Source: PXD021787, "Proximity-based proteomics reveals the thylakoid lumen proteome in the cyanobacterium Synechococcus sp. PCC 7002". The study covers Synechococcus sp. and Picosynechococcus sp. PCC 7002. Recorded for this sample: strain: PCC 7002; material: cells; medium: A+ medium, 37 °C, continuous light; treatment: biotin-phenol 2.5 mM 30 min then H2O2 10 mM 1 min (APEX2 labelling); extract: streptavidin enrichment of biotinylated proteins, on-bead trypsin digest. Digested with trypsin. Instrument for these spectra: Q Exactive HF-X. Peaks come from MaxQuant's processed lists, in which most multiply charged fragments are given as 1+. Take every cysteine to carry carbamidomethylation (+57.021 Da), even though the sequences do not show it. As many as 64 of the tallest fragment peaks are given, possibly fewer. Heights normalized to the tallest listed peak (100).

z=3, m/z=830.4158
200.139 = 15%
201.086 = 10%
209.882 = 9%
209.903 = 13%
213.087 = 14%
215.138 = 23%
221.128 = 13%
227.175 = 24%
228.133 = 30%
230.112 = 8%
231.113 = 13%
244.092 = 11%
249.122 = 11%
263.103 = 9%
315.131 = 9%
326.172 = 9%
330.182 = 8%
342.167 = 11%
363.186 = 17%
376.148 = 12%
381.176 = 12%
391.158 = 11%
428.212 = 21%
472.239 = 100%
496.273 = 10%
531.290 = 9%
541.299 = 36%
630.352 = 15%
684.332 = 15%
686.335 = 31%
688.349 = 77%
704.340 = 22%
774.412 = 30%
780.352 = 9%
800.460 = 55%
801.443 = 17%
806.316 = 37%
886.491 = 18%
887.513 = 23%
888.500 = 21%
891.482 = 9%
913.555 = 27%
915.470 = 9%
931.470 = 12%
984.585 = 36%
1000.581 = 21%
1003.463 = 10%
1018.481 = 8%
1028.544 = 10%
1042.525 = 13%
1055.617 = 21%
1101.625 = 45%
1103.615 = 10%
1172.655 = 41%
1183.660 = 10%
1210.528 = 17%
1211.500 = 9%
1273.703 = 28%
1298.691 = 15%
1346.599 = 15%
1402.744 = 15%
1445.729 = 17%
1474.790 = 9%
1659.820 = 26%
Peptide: no confident match
Precursor neutral mass: 2488.226 Da